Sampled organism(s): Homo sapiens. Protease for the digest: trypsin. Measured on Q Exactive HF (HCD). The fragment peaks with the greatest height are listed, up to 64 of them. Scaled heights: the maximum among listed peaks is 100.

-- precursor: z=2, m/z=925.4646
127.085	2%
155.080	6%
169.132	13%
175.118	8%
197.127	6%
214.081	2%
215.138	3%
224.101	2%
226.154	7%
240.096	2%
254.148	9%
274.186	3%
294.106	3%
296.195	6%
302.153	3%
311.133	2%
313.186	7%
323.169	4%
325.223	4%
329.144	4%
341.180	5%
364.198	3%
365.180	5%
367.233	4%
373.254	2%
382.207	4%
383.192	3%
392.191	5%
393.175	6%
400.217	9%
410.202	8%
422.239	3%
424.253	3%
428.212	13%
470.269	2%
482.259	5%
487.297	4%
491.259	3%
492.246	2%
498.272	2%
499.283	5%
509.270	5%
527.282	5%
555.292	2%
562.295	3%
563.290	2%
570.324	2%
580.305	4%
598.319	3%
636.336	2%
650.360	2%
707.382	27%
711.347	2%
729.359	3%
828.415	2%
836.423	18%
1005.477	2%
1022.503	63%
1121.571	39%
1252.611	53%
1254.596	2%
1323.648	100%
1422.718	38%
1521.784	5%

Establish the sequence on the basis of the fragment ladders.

Precursor neutral mass is 1848.915 Da (m/z 925.4646, charge state 2+).

Reading from the C-terminal end, the y series starts at water plus a proton (19.018):
y1 175.118: +156.100 = R
y2 274.186: +99.068 = V
y3 373.254: +99.068 = V
y4 487.297: +114.043 = N
y5 650.360: +163.063 = Y
y6 707.382: +57.022 = G
y7 836.423: +129.041 = E
y8 1022.503: +186.080 = W
y9 1121.571: +99.068 = V
y10 1252.611: +131.040 = M
y11 1323.648: +71.037 = A
y12 1422.718: +99.070 = V
y13 1521.784: +99.066 = V
The last y ion falls 328.14 short of MH+, which corresponds to a gap, not read here

From the N-terminus, the b series, with one proton (1.007) as its origin:
b ion 329.144: +328.137 = a gap, not read here
b ion 428.212: +99.068 = V
b ion 527.282: +99.070 = V
b ion 598.319: +71.037 = A
b ion 729.359: +131.040 = M

These steps get as far as [328.137 Da]VVAMVWEGYNVVR, leaving the gaps open.

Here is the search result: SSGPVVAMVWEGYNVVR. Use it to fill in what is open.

SSGP accounts for the 328.137 gap (calc. 328.138).
Whole peptide: calculated 1848.919 Da, measured 1848.915.

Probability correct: 99%
Peak assignments:
127.085 → int GP-CO
155.080 → int GP
169.132 → int PV-CO
175.118 → y1
197.127 → int PV
214.081 → b3-H2O
254.148 → int GPV
274.186 → y2
296.195 → int PVV
302.153 → int VAM
311.133 → b4-H2O
313.186 → int NVV
329.144 → b4
341.180 → int SGPV
367.233 → int PVVA
373.254 → y3
400.217 → a5
410.202 → b5-H2O
428.212 → b5
470.269 → y4-NH3
487.297 → y4
498.272 → int PVVAM
499.283 → a6
509.270 → b6-H2O
527.282 → b6
570.324 → a7
580.305 → b7-H2O
598.319 → b7
650.360 → y5
707.382 → y6
711.347 → b8-H2O
729.359 → b8
836.423 → y7
1005.477 → y8-NH3
1022.503 → y8
1121.571 → y9
1252.611 → y10
1323.648 → y11
1422.718 → y12
1521.784 → y13